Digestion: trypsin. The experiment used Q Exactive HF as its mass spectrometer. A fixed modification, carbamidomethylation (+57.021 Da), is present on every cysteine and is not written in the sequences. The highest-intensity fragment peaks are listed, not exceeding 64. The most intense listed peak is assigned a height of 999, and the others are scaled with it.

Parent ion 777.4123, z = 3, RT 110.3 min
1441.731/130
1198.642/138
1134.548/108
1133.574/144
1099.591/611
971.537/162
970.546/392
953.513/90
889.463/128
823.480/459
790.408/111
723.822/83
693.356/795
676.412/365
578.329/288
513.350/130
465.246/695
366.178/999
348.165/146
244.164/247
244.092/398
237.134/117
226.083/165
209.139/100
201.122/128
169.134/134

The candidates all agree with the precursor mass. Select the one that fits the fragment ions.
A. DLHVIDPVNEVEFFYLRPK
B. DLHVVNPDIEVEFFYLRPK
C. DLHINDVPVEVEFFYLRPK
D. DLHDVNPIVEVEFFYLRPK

A = DLHVIDPVNEVEFFYLRPK. How many b and y ions does each candidate match? 12 for A, 9 for B, 8 for C and 8 for D.

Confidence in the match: 99%
Fragment assignments:
* 366.18 = b3
* 693.36 = b6
* 465.25 = b4
* 1099.59 = y8
* 823.48 = y6
* 244.09 = int NE
* 970.55 = y7
* 676.41 = y5
* 578.33 = b5
* 244.16 = y2
* 226.08 = int NE-H2O
* 348.17 = b3-H2O
* 1441.73 = y11
* 513.35 = y4
* 201.12 = a2
* 237.13 = int HV
* 790.41 = b7
* 209.14 = int HV-CO
* 953.51 = y7-NH3